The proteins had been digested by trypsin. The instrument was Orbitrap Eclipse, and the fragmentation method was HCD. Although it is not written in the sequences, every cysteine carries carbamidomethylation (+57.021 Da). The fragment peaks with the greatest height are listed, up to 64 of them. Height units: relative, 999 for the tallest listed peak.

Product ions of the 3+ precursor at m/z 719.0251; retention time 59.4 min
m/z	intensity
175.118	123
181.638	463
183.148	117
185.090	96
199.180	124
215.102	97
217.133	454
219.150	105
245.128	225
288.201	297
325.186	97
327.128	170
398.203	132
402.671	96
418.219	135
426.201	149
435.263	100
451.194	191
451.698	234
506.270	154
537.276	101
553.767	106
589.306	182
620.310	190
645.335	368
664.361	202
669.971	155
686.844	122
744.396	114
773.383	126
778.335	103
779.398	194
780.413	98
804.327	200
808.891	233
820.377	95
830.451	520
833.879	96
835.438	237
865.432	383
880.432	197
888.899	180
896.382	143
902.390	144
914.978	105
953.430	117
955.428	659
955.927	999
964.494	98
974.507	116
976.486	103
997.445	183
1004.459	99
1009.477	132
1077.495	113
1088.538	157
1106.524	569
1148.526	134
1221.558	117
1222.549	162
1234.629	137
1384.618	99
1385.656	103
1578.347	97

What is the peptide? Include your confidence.
DPNVLASSHGNDIFVWDLR - 0.99

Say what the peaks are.
- 175.118: y1
- 288.201: y2
- 589.306: y4
- 835.438: y6
- 418.219: y6^2
- 1234.629: y10
- 773.383: y13^2
- 808.891: y14^2
- 865.432: y15^2
- 914.978: y16^2
- 327.128: b3
- 426.201: b4
- 185.090: a2
- 398.203: a4

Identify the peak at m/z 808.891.
m/z 808.891 is due to y14^2, that is, the last 14 residues (ASSHGNDIFVWDLR), charge 2+.

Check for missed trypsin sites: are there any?
None were missed.